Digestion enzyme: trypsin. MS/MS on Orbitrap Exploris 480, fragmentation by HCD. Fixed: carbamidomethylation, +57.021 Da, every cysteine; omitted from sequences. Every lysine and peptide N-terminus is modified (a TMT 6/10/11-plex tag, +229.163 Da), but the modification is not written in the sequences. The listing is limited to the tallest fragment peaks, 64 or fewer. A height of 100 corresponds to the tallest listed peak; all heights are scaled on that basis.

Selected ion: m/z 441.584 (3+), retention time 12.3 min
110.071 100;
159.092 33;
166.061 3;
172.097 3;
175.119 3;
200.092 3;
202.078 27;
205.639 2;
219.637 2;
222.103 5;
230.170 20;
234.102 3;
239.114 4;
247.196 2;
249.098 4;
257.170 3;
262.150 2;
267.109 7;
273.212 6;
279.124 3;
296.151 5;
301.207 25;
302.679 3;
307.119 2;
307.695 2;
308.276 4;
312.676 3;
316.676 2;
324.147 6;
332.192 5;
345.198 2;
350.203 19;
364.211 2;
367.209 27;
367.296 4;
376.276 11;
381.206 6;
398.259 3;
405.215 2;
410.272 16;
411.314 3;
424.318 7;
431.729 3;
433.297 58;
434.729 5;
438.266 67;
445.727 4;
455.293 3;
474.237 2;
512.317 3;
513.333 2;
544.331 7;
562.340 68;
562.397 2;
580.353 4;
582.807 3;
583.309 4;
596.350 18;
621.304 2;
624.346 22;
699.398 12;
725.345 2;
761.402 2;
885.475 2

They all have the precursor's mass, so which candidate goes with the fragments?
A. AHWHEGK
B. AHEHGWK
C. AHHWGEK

Answer: A
Compare the matched b and y ions: 15 for A, 7 for B and 9 for C.

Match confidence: firm
Fragment annotation: 110.071 (immonium H), 159.092 (immonium W), 219.637 (b2^2), 230.170 (tag ion), 239.114 (internal HE-28), 249.098 (internal HE-18), 267.109 (internal HE), 273.212 (a1), 296.151 (internal HW-28), 301.207 (b1), 312.676 (b3^2), 324.147 (internal HW), 350.203 (y4^2), 376.276 (y1), 381.206 (b4^2), 410.272 (a2), 433.297 (y2), 434.729 (y5-17^2), 438.266 (b2), 445.727 (b5^2), 474.237 (b6^2), 544.331 (y3-18), 562.340 (y3), 596.350 (a3), 624.346 (b3), 699.398 (y4), 761.402 (b4), 885.475 (y5)